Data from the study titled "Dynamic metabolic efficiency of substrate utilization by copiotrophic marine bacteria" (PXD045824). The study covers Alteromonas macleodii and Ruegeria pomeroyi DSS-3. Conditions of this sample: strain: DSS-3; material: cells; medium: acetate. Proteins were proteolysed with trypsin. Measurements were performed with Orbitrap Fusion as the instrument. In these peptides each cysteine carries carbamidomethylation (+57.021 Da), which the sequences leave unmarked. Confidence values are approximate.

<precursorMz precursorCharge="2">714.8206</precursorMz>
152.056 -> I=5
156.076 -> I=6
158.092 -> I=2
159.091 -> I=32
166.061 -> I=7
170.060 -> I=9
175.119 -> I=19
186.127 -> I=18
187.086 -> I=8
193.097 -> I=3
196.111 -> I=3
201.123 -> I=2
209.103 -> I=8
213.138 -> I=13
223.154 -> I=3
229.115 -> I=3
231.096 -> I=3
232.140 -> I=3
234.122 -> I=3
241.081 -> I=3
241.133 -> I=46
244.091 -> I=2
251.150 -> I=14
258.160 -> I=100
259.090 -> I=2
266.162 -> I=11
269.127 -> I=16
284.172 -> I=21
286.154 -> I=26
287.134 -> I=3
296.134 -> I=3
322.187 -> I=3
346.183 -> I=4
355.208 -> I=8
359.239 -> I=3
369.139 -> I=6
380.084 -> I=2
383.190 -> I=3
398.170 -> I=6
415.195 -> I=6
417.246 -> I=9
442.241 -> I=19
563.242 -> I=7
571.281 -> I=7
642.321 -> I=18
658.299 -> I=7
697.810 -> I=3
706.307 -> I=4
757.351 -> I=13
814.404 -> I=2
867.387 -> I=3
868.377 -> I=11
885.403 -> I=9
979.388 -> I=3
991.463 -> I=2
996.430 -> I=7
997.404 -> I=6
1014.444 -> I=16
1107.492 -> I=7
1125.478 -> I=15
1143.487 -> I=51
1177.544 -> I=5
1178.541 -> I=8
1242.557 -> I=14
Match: WVEEQDAESAHK
Confidence: 0.99
Modified residues: none; Chemical formula: C61H89N17O23; Mass error: -3.5 ppm; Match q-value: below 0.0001
Assigned peaks: 284.172 [y2], 355.208 [y3], 442.241 [y4], 571.281 [y5], 642.321 [y6], 757.351 [y7], 885.403 [y8], 1014.444 [y9], 1143.487 [y10], 1242.557 [y11], 286.154 [b2], 415.195 [b3], 266.162 [y2-H2O], 867.387 [y8-H2O], 868.377 [y8-NH3], 996.430 [y9-H2O], 1125.478 [y10-H2O], 563.242 [y10-H2O 2+], 258.160 [a2], 706.307 [precursor-NH3 2+], 201.123 [int(VE-CO)], 209.103 [int(AH)], 229.115 [int(VE)], 231.096 [int(EE-CO)], 241.081 [int(EE-H2O)], 244.091 [int(QD)], 259.090 [int(EE)], 296.134 [int(SAH)], 159.091 [W immonium]